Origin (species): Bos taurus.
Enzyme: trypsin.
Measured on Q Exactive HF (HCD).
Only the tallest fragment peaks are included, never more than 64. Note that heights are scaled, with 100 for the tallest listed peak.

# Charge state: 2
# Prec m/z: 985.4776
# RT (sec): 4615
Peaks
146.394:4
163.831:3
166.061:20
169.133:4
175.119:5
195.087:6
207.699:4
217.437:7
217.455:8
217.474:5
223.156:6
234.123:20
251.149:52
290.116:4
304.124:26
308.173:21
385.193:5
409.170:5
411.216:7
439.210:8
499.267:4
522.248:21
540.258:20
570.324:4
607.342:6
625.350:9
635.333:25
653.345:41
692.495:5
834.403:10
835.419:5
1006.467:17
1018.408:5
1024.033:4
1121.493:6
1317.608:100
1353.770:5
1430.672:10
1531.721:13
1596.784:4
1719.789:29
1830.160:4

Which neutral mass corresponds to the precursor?
Using (m/z − 1.00728) × 2, the mass is 1968.941 Da.

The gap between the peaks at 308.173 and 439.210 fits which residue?
Measured gap 131.037 versus residue mass 131.040: a match to methionine (M).

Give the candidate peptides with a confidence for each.
IHGMTIPVDGDYFTFTR
Est. probability: 0.99
Next best: -

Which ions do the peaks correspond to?
- 175.12: y1
- 195.09: HG internal
- 223.16: a2
- 251.15: b2
- 290.12: GMT internal
- 308.17: b3
- 411.22: a4
- 439.21: b4
- 522.25: b5-H2O
- 540.26: b5
- 625.35: a6
- 635.33: b6-H2O
- 653.35: b6
- 834.40: y6
- 1006.47: y8
- 1121.49: y9
- 1317.61: y11
- 1430.67: y12
- 1531.72: y13
- 1719.79: y15

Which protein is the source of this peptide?
Aldehyde dehydrogenase 1 family member A2 (ALDH1A2, G3X6U1), residues 157 to 173.

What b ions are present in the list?
b2, b3, b4, b5 and b6.

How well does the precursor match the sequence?
Calculated m/z 985.4775 implies an error of +0.1 ppm.

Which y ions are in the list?
y1, y6, y8, y9, y11, y12, y13 and y15.